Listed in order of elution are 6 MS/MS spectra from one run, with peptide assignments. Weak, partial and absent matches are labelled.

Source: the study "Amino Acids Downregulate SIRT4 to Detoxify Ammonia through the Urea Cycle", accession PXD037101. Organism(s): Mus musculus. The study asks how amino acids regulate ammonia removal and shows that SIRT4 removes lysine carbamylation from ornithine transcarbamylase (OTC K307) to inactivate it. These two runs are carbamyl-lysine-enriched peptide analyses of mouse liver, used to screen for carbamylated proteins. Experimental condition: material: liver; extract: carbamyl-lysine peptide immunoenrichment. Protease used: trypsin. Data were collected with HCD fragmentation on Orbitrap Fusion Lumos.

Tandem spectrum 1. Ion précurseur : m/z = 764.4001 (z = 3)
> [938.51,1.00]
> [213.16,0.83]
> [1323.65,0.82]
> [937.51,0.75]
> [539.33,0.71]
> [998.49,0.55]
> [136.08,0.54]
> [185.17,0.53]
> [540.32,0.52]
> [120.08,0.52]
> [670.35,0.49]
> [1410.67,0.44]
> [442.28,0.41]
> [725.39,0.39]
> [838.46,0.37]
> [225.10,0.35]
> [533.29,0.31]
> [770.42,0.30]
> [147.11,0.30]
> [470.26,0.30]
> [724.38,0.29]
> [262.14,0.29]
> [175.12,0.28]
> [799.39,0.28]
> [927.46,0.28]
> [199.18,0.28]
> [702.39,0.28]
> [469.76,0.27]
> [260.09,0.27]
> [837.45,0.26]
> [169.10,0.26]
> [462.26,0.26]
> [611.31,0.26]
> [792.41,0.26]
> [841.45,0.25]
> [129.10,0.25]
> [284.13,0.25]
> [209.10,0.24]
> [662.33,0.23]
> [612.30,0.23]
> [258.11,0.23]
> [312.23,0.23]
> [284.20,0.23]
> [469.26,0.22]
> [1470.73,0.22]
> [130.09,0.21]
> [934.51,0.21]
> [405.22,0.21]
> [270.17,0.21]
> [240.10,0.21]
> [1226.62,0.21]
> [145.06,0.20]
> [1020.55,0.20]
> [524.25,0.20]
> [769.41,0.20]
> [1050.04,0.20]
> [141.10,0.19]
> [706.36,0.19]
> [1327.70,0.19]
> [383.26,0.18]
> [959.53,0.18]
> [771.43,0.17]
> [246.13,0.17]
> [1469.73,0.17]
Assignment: VLVALEQQSPDIAQC(cam)VHLDR (firm)
Formula: C98H163N29O32S
Monoisotopic mass: 2290.1740 Da
Precursor error: +2.0 ppm
Explained intensity: 26%
Measured neutral mass: 2290.178 Da
Specificity: one end was not made by the enzyme
Residues whose order the peaks leave open: V1-L2, L5-Q8, D11-I12, C15-D19
Annotated peaks:
> [938.51,1.00] ?
> [213.16,0.83] b2
> [1323.65,0.82] y11
> [937.51,0.75] ?
> [539.33,0.71] ?
> [998.49,0.55] y8
> [136.08,0.54] ?
> [185.17,0.53] a2
> [540.32,0.52] ?
> [120.08,0.52] ?
> [670.35,0.49] ?
> [1410.67,0.44] y12
> [442.28,0.41] ?
> [725.39,0.39] ?
> [838.46,0.37] ?
> [225.10,0.35] ?
> [533.29,0.31] ?
> [770.42,0.30] ?
> [147.11,0.30] ?
> [470.26,0.30] ?
> [724.38,0.29] ?
> [262.14,0.29] ?
> [175.12,0.28] y1
> [799.39,0.28] y6
> [927.46,0.28] y7
> [199.18,0.28] ?
> [702.39,0.28] ?
> [469.76,0.27] ?
> [260.09,0.27] ?
> [837.45,0.26] ?
> [169.10,0.26] ?
> [462.26,0.26] ?
> [611.31,0.26] ?
> [792.41,0.26] ?
> [841.45,0.25] ?
> [129.10,0.25] ?
> [284.13,0.25] ?
> [209.10,0.24] ?
> [662.33,0.23] y11++
> [612.30,0.23] ?
> [258.11,0.23] ?
> [312.23,0.23] b3
> [284.20,0.23] int LVA
> [469.26,0.22] ?
> [1470.73,0.22] ?
> [130.09,0.21] ?
> [934.51,0.21] ?
> [405.22,0.21] ?
> [270.17,0.21] ?
> [240.10,0.21] ?
> [1226.62,0.21] y10
> [145.06,0.20] ?
> [1020.55,0.20] ?
> [524.25,0.20] ?
> [769.41,0.20] ?
> [1050.04,0.20] b19-H2O++
> [141.10,0.19] ?
> [706.36,0.19] ?
> [1327.70,0.19] ?
> [383.26,0.18] b4
> [959.53,0.18] ?
> [771.43,0.17] ?
> [246.13,0.17] ?
> [1469.73,0.17] ?

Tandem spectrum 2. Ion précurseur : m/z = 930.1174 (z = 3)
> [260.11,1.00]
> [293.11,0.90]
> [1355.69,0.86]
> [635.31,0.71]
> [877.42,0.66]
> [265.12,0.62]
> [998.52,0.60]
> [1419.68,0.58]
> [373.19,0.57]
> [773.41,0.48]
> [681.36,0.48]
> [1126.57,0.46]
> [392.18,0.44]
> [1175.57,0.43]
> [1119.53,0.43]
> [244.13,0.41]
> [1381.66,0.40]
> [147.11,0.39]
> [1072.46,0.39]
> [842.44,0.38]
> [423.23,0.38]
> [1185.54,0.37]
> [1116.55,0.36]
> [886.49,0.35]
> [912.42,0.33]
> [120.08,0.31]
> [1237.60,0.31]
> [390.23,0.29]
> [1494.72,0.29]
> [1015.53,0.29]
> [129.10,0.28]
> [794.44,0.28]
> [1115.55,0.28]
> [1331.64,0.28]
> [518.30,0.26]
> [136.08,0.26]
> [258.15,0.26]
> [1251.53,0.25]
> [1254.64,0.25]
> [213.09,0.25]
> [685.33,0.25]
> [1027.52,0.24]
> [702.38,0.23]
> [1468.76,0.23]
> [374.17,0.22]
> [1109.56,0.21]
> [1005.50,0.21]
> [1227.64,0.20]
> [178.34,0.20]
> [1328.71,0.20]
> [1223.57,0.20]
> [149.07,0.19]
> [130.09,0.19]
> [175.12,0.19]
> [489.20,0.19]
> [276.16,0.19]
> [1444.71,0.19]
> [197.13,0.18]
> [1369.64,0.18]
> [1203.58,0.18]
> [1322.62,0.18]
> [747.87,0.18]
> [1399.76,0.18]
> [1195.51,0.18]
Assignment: SGVVTDGVK(cam)HSMNPFC(cam)EIAVEEAVR (speculative)
Measured neutral mass: 2787.330 Da
Annotated peaks:
> [260.11,1.00] ?
> [293.11,0.90] ?
> [1355.69,0.86] ?
> [635.31,0.71] ?
> [877.42,0.66] ?
> [265.12,0.62] ?
> [998.52,0.60] y9-NH3
> [1419.68,0.58] y12
> [373.19,0.57] ?
> [773.41,0.48] y7
> [681.36,0.48] ?
> [1126.57,0.46] ?
> [392.18,0.44] ?
> [1175.57,0.43] y10
> [1119.53,0.43] ?
> [244.13,0.41] b3
> [1381.66,0.40] ?
> [147.11,0.39] ?
> [1072.46,0.39] ?
> [842.44,0.38] ?
> [423.23,0.38] ?
> [1185.54,0.37] ?
> [1116.55,0.36] ?
> [886.49,0.35] y8
> [912.42,0.33] ?
> [120.08,0.31] immonium F
> [1237.60,0.31] b12-H2O
> [390.23,0.29] ?
> [1494.72,0.29] ?
> [1015.53,0.29] y9
> [129.10,0.28] ?
> [794.44,0.28] ?
> [1115.55,0.28] y19++
> [1331.64,0.28] ?
> [518.30,0.26] ?
> [136.08,0.26] ?
> [258.15,0.26] ?
> [1251.53,0.25] ?
> [1254.64,0.25] ?
> [213.09,0.25] ?
> [685.33,0.25] b13++
> [1027.52,0.24] ?
> [702.38,0.23] y6
> [1468.76,0.23] ?
> [374.17,0.22] ?
> [1109.56,0.21] ?
> [1005.50,0.21] ?
> [1227.64,0.20] ?
> [178.34,0.20] ?
> [1328.71,0.20] ?
> [1223.57,0.20] y21++
> [149.07,0.19] ?
> [130.09,0.19] ?
> [175.12,0.19] y1
> [489.20,0.19] ?
> [276.16,0.19] ?
> [1444.71,0.19] ?
> [197.13,0.18] ?
> [1369.64,0.18] b13
> [1203.58,0.18] ?
> [1322.62,0.18] y11
> [747.87,0.18] ?
> [1399.76,0.18] ?
> [1195.51,0.18] ?

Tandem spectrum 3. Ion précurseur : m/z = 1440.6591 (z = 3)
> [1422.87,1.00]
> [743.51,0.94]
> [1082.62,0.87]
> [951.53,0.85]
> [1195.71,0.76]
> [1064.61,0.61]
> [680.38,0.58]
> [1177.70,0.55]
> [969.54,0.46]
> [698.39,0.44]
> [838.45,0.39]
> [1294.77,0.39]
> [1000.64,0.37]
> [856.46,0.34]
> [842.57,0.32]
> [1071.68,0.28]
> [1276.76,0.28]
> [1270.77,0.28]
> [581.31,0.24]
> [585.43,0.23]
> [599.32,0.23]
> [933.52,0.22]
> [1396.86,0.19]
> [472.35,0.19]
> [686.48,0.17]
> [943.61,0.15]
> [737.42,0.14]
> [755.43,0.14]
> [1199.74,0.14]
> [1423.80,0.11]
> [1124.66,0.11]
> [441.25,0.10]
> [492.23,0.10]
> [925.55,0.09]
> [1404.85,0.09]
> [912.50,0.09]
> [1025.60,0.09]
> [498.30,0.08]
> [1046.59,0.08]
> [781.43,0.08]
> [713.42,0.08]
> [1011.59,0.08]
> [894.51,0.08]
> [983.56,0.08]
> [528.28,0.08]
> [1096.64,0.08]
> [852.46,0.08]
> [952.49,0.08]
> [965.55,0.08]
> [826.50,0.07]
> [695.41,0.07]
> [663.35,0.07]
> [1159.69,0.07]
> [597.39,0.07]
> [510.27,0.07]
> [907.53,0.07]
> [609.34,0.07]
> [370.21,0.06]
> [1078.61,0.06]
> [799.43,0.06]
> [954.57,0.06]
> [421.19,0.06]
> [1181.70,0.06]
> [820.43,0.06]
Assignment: C(cam)LSTPC(cam)HTSGHIC(cam)YFVSKPGSSEPSAVFTGDTLFVAGC(cam)GK picked at isotope +1 (tentative)
Measured neutral mass: 4318.955 Da (M+1 peak)
Annotated peaks:
> [1422.87,1.00] ?
> [743.51,0.94] ?
> [1082.62,0.87] ?
> [951.53,0.85] ?
> [1195.71,0.76] ?
> [1064.61,0.61] ?
> [680.38,0.58] ?
> [1177.70,0.55] ?
> [969.54,0.46] ?
> [698.39,0.44] ?
> [838.45,0.39] ?
> [1294.77,0.39] ?
> [1000.64,0.37] ?
> [856.46,0.34] ?
> [842.57,0.32] ?
> [1071.68,0.28] ?
> [1276.76,0.28] ?
> [1270.77,0.28] ?
> [581.31,0.24] ?
> [585.43,0.23] ?
> [599.32,0.23] ?
> [933.52,0.22] ?
> [1396.86,0.19] ?
> [472.35,0.19] ?
> [686.48,0.17] ?
> [943.61,0.15] ?
> [737.42,0.14] ?
> [755.43,0.14] ?
> [1199.74,0.14] ?
> [1423.80,0.11] ?
> [1124.66,0.11] ?
> [441.25,0.10] ?
> [492.23,0.10] y5
> [925.55,0.09] ?
> [1404.85,0.09] ?
> [912.50,0.09] ?
> [1025.60,0.09] ?
> [498.30,0.08] ?
> [1046.59,0.08] ?
> [781.43,0.08] ?
> [713.42,0.08] ?
> [1011.59,0.08] ?
> [894.51,0.08] ?
> [983.56,0.08] ?
> [528.28,0.08] ?
> [1096.64,0.08] ?
> [852.46,0.08] ?
> [952.49,0.08] y9
> [965.55,0.08] ?
> [826.50,0.07] ?
> [695.41,0.07] ?
> [663.35,0.07] ?
> [1159.69,0.07] ?
> [597.39,0.07] ?
> [510.27,0.07] ?
> [907.53,0.07] ?
> [609.34,0.07] ?
> [370.21,0.06] ?
> [1078.61,0.06] ?
> [799.43,0.06] ?
> [954.57,0.06] ?
> [421.19,0.06] y4
> [1181.70,0.06] ?
> [820.43,0.06] ?

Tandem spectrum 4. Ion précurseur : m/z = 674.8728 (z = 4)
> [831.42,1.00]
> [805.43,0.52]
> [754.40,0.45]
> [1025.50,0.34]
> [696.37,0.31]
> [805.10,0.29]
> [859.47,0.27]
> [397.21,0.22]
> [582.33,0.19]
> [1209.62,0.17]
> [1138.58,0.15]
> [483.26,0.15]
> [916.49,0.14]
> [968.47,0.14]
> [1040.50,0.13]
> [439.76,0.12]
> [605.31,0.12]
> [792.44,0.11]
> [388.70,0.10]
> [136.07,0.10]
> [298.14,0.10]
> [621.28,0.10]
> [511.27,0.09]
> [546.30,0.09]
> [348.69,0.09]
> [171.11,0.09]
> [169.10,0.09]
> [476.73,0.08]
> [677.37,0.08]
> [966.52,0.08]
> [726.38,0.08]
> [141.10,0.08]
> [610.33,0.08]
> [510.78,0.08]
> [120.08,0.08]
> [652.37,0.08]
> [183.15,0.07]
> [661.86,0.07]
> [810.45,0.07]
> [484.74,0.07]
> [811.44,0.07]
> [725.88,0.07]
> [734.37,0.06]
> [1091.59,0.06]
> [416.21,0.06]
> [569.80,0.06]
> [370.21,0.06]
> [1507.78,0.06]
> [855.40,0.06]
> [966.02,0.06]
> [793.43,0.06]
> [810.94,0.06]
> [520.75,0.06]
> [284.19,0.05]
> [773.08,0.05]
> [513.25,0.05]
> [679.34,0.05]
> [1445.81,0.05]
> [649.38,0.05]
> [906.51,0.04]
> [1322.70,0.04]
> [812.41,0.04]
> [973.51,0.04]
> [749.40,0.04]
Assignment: no reliable match
Measured neutral mass: 2695.462 Da

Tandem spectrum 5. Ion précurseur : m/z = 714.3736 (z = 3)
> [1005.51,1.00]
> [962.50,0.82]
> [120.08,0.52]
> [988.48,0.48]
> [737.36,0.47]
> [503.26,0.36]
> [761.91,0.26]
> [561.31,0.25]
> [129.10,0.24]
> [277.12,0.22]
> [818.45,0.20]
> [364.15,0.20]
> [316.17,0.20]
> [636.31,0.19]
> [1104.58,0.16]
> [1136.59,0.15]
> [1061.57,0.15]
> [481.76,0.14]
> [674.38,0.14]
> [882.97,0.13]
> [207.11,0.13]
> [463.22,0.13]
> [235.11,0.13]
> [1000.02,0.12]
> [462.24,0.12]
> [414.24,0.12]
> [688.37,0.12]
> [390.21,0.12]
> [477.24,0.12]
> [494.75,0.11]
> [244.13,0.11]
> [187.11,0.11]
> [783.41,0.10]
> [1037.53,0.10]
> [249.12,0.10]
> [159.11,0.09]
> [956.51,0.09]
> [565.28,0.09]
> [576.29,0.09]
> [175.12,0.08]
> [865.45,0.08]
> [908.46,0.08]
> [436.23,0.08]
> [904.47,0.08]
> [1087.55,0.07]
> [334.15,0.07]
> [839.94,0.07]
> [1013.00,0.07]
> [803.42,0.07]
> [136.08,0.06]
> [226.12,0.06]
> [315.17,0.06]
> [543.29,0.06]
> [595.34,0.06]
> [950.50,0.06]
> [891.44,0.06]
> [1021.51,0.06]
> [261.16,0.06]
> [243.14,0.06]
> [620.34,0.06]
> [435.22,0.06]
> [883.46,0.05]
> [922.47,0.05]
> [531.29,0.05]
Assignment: no peptide assigned
Measured neutral mass: 2140.099 Da

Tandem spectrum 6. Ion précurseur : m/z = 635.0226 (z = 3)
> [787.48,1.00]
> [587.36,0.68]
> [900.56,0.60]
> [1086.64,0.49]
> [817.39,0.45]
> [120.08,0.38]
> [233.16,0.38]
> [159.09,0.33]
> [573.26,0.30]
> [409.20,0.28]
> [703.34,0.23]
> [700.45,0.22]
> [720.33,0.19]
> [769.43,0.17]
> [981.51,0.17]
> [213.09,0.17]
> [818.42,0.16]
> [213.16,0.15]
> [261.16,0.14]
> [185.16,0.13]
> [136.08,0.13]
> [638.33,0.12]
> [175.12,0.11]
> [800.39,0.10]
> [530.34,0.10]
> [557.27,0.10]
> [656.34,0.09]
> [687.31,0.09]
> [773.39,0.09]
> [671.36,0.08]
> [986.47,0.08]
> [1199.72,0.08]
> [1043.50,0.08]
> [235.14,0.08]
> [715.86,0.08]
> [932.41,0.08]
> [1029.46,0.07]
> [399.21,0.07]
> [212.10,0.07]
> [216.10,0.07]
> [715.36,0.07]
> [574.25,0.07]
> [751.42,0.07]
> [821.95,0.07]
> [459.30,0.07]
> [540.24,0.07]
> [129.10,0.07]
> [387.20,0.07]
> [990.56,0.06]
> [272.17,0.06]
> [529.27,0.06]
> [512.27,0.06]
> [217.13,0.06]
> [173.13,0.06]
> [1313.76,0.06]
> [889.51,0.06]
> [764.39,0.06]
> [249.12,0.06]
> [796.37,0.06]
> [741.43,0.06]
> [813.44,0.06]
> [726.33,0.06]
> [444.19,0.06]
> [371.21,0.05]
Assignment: IFNTNNLWISLGAVK(cam)R (fair)
Measured neutral mass: 1902.046 Da
Annotated peaks:
> [787.48,1.00] y7
> [587.36,0.68] y5
> [900.56,0.60] y8
> [1086.64,0.49] y9
> [817.39,0.45] ?
> [120.08,0.38] immonium F
> [233.16,0.38] a2
> [159.09,0.33] immonium W
> [573.26,0.30] b5-NH3
> [409.20,0.28] ?
> [703.34,0.23] ?
> [700.45,0.22] y6
> [720.33,0.19] ?
> [769.43,0.17] ?
> [981.51,0.17] ?
> [213.09,0.17] ?
> [818.42,0.16] ?
> [213.16,0.15] ?
> [261.16,0.14] b2
> [185.16,0.13] ?
> [136.08,0.13] ?
> [638.33,0.12] ?
> [175.12,0.11] y1
> [800.39,0.10] b7-NH3
> [530.34,0.10] y4
> [557.27,0.10] ?
> [656.34,0.09] ?
> [687.31,0.09] b6-NH3
> [773.39,0.09] ?
> [671.36,0.08] ?
> [986.47,0.08] b8-NH3
> [1199.72,0.08] y10
> [1043.50,0.08] ?
> [235.14,0.08] ?
> [715.86,0.08] ?
> [932.41,0.08] ?
> [1029.46,0.07] ?
> [399.21,0.07] ?
> [212.10,0.07] ?
> [216.10,0.07] int NT
> [715.36,0.07] ?
> [574.25,0.07] ?
> [751.42,0.07] ?
> [821.95,0.07] y14++
> [459.30,0.07] y3
> [540.24,0.07] ?
> [129.10,0.07] ?
> [387.20,0.07] ?
> [990.56,0.06] ?
> [272.17,0.06] ?
> [529.27,0.06] ?
> [512.27,0.06] ?
> [217.13,0.06] ?
> [173.13,0.06] ?
> [1313.76,0.06] y11
> [889.51,0.06] ?
> [764.39,0.06] ?
> [249.12,0.06] ?
> [796.37,0.06] ?
> [741.43,0.06] ?
> [813.44,0.06] y14-NH3++
> [726.33,0.06] ?
> [444.19,0.06] ?
> [371.21,0.05] ?